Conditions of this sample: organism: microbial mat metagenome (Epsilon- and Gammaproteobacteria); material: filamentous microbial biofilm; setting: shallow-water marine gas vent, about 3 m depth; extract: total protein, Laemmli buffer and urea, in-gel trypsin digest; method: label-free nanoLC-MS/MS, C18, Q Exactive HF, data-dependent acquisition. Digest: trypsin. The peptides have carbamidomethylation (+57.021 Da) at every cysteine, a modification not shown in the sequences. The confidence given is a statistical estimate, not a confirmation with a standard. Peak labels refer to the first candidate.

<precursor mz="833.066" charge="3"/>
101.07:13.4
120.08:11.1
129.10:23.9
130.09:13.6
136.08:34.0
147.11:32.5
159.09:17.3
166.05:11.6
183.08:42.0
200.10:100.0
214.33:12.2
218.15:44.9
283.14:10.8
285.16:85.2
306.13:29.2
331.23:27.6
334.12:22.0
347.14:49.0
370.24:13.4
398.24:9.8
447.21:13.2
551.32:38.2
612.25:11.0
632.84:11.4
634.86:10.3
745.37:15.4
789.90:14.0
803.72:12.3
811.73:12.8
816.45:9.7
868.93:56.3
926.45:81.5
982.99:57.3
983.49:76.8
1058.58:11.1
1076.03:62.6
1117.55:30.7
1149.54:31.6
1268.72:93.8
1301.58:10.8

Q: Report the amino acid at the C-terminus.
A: Lysine, symbol K.

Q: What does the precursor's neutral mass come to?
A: Neutral mass: 2496.176 Da; formula: (m/z − 1.00728) × 3.

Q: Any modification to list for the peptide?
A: Yes - oxidation on M3.

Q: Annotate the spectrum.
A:
- immonium Q, 101.07
- y1-H2O, 129.10
- y1-NH3, 130.09
- immonium Y, 136.08
- y1, 147.11
- immonium W, 159.09
- b2-NH3, 183.08
- b2, 200.10
- y2, 218.15
- b3-CH4SO, 283.14
- internal M(ox)W-CO, 306.13
- y3, 331.23
- internal M(ox)W, 334.12
- b3, 347.14
- internal M(ox)WL, 447.21
- y5, 551.32
- y13^2, 789.90
- precursor-CH4SO^3, 811.73
- y15^2, 868.93
- y16^2, 926.45
- y17^2, 982.99
- y17^2 iso1, 983.49
- y18^2, 1076.03
- y19-CH4SO^2, 1117.55
- y19^2, 1149.54

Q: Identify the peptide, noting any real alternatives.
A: AQM(ox)WLDASWENREEAIGYLAK
Posterior probability: 99%

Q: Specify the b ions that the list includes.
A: b2 and b3.

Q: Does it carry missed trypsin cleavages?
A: 1 altogether: after R12.

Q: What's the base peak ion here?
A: At m/z 200.10: b2, corresponding to the first 2 residues (AQ), charge 1+.